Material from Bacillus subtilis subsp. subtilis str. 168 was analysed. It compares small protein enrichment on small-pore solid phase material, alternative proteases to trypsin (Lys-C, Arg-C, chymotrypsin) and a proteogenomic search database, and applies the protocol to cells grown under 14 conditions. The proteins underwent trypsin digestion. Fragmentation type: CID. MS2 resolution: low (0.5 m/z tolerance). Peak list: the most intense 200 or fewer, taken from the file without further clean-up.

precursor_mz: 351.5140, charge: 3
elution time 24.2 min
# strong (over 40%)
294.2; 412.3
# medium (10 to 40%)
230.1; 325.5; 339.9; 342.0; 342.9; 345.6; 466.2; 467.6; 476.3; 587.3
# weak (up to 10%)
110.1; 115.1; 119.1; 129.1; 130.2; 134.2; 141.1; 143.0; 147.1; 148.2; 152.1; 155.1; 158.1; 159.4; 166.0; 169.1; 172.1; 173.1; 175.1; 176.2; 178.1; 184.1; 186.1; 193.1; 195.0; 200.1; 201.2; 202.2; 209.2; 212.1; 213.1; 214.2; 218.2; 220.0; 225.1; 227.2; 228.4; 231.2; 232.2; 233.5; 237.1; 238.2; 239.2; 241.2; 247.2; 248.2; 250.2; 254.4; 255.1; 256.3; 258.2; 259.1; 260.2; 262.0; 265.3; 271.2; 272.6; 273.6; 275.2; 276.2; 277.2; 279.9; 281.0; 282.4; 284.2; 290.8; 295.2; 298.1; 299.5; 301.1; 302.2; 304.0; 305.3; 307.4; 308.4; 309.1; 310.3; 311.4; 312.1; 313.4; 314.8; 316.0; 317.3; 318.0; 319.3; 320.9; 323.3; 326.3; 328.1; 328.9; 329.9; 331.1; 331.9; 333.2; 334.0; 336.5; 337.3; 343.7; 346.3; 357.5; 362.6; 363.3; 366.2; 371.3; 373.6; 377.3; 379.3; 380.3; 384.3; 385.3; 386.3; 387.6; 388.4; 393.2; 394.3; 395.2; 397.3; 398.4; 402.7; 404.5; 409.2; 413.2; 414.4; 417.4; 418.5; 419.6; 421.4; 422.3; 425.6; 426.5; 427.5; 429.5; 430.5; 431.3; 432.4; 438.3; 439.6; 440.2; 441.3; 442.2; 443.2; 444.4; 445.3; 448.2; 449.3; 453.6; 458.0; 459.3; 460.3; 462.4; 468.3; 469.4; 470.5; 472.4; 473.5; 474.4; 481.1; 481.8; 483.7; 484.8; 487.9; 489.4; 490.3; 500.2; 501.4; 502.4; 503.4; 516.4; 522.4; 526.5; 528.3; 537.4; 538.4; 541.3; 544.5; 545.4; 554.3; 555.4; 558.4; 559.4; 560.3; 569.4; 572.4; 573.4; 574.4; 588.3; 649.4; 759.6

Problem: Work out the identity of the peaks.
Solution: 490.3 -> y3+, 587.3 -> y4+, 294.2 -> y4++, 362.6 -> y5++, 412.3 -> y6++, 476.3 -> y7++, 318.0 -> y7+++, 230.1 -> b2+, 466.2 -> b4+, 212.1 -> b2-H2O+, 467.6 -> y7-H2O++ or y7-NH3++, 345.6 -> p-H2O+++, 588.3 -> y4+ M+1

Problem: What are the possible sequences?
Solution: {"TQVHPWER": "99%"}

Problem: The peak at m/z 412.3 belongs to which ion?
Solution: For m/z 412.3, the assignment is y6++: the last 6 residues (VHPWER), charge 2+.